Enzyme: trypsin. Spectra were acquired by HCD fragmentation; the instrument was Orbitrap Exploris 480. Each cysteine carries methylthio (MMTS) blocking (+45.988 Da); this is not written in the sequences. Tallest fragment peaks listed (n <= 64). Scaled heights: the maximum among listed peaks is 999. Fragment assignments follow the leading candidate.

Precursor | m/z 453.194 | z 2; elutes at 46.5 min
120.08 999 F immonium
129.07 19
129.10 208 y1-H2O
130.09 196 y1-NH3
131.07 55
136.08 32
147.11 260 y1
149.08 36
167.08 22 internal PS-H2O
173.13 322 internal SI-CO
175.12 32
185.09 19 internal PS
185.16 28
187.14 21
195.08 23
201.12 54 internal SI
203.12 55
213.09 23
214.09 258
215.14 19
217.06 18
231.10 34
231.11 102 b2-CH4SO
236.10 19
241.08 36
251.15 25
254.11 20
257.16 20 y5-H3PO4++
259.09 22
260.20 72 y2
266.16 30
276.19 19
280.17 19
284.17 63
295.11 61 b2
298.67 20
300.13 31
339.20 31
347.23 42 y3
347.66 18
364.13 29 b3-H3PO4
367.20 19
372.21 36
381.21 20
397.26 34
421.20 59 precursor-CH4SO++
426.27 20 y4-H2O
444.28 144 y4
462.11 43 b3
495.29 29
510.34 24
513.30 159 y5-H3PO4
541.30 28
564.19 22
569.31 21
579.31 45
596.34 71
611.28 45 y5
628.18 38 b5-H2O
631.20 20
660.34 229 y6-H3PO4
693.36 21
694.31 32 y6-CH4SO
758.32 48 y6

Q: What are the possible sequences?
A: FM(+15.99)S(+79.97)PSIK - 0.99

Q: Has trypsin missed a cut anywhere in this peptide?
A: No missed sites.

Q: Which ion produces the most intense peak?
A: Peak at m/z 120.08, assigned F immonium: the immonium ion of phenylalanine.